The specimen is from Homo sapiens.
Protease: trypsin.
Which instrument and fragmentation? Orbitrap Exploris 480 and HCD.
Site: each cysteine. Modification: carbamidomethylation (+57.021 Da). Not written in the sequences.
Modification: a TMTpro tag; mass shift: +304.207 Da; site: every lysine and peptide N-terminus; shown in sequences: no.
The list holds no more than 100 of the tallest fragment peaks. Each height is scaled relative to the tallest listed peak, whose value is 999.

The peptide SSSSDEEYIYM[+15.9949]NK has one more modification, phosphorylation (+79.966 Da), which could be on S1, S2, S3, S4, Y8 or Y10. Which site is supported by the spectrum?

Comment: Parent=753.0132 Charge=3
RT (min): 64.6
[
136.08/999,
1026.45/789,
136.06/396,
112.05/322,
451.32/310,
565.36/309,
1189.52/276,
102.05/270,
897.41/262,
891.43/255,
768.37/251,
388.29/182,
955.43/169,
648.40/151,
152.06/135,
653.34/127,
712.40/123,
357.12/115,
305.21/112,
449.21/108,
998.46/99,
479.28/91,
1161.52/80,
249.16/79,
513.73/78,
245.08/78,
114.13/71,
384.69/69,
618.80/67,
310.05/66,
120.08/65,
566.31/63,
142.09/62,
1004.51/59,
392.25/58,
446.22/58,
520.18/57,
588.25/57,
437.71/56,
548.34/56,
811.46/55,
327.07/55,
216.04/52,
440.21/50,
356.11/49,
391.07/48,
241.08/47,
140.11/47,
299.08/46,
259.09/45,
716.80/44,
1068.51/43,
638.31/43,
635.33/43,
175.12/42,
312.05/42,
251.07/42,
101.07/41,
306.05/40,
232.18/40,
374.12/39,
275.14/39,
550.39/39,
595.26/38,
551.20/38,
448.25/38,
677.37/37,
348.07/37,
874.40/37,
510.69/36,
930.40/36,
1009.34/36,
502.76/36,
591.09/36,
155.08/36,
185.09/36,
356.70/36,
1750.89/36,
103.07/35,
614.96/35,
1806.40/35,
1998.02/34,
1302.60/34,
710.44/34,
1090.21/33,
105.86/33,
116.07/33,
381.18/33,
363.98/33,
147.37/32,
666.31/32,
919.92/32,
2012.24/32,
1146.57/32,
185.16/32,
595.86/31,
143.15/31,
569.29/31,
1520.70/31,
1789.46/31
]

The modification lies on Y10, hence SSSSDEEYIY[+79.9663]M[+15.9949]NK. ion(s): y4+ at 955.43, y5+ at 1068.51 and b8+ at 1189.52 | fits: Y10 | does not fit: Y8. The site that agrees with b6+ at 897.41, b7+ at 1026.45 and b8+ at 1189.52 is Y10 and not S4. b6+ at 897.41, b7+ at 1026.45 and b8+ at 1189.52 will fit Y10 but will not fit S3.

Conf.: very high, 99%
Fragment matches: y1+ (451.32) | y2+ (565.36) | y3+ (712.40) | y3++ (356.70) | y4+ (955.43) | y5+ (1068.51) | b1+ (392.25) | b2+ (479.28) | b3+ (566.31) | b4+ (653.34) | b5+ (768.37) | b6+ (897.41) | b7+ (1026.45) | b8+ (1189.52) | b9+ (1302.60) | y2-NH3+ (548.34) | y3-CH4SO+ (648.40) | y4-CH4SO+ (891.43) | y5-CH4SO+ (1004.51) | b4-H2O+ (635.33) | a7+ (998.46) | a8+ (1161.52) | internal-EE-H2O (241.08) | internal-DE (245.08) | internal-EE (259.09) | internal-DEE-H2O (356.11) | internal-IY[+79.9663] (357.12) | internal-DEE (374.12) | internal-Y[+79.9663]M[+15.9949] (391.07) | internal-YIY[+79.9663] (520.18) | imm. E (102.05) | imm. Y (136.08) | imm. Y(ph) (216.04) | whole tag (305.21)